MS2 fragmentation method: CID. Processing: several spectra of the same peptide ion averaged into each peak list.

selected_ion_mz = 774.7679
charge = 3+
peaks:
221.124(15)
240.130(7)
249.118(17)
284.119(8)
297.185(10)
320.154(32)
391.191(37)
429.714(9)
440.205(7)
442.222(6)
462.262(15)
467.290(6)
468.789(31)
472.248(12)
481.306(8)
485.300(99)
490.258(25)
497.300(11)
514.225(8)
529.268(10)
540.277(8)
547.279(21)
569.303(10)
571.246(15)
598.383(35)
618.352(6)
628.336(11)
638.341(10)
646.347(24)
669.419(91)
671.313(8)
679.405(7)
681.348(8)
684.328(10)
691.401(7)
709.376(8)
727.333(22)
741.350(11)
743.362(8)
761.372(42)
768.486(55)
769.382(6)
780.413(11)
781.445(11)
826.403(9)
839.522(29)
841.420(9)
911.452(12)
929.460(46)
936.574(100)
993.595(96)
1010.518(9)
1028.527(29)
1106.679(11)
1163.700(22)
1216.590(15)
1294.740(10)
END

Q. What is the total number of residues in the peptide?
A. Number of residues: 25.

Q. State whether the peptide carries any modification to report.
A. No, none to report.

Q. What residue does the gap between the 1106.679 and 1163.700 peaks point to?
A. The spacing of 57.021 matches glycine (G), whose residue mass is 57.021.

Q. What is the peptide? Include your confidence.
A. TFAAVGVDPAVMGIGPAVAIPAAVK, almost certain

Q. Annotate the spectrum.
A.
a2	221.124
internal PAA	240.130
b2	249.118
internal DPA	284.119
b3	320.154
b4	391.191
a5	462.262
y10^2+	468.789
b5-H2O	472.248
y5	485.300
b5	490.258
y11^2+	497.300
b6-H2O	529.268
b6	547.279
internal PAVMGI	569.303
y6	598.383
a7	618.352
b7-H2O	628.336
b7	646.347
y7	669.419
b8-H2O	743.362
b8	761.372
y8	768.486
y17^2+	781.445
y9	839.522
b10-H2O	911.452
b10	929.460
y10	936.574
y11	993.595
b11-H2O	1010.518
b11	1028.527
y12	1106.679
y13	1163.700
b13	1216.590
y14	1294.740

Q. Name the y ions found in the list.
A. y5, y6, y7, y8, y9, y10, y11, y12, y13, y14 and y17.